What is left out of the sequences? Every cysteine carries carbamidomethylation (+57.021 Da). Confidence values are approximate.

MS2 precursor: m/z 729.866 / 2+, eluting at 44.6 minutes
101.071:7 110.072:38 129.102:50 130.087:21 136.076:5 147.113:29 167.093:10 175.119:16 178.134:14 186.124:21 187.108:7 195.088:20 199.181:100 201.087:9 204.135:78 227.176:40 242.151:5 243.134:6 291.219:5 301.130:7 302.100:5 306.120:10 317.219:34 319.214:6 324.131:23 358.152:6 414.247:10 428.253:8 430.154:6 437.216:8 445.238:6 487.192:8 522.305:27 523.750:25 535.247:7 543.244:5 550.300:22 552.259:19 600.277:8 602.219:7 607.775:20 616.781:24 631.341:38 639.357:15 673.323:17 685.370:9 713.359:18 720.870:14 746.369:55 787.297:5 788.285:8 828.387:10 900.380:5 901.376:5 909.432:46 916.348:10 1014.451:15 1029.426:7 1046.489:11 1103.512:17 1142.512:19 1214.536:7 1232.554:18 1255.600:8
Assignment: IIEGHYN(+0.98)GEQLGK
Assignment confidence: almost certain
Alternative assignments: -
Modified residues: deamidation on N7
Share of listed intensity explained: 86%
Cleavages seen: 11 of 12
Source protein: Glycerol-3-phosphate acyltransferase 1, mitochondrial (GPAM, Q9HCL2)
Species: Homo sapiens
Precursor neutral mass: 1457.717 Da
Residues whose order the peaks leave open: G8-E9
Ions assigned: 147.113 = y1 | 204.135 = y2 | 317.219 = y3 | 631.341 = y6 | 746.369 = y7 | 909.432 = y8 | 1046.489 = y9 | 523.750 = y9++ | 1103.512 = y10 | 552.259 = y10++ | 1232.554 = y11 | 616.781 = y11++ | 673.323 = y12++ | 227.176 = b2 | 550.300 = b5 | 713.359 = b6 | 828.387 = b7 | 1014.451 = b9 | 1142.512 = b10 | 1255.600 = b11 | 129.102 = y1-H2O | 130.087 = y1-NH3 | 186.124 = y2-H2O | 187.108 = y2-NH3 | 428.253 = y4-NH3 | 1214.536 = y11-H2O | 607.775 = y11-H2O++ | 199.181 = a2 | 522.305 = a5 | 685.370 = a6 | 167.093 = internal GH-CO | 195.088 = internal GH | 242.151 = internal QL | 243.134 = internal IE | 301.130 = internal HY | 302.100 = internal N(+0.98)GE | 306.120 = internal EGH-H2O | 324.131 = internal EGH | 358.152 = internal GHY | 430.154 = internal N(+0.98)GEQ | 437.216 = internal IEGH | 487.192 = internal EGHY | 101.071 = Q immonium | 110.072 = H immonium | 136.076 = Y immonium

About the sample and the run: Source organism: Homo sapiens. Sample conditions: method: Q Exactive, LC-MS/MS. Enzyme: trypsin. The method of fragmentation was HCD.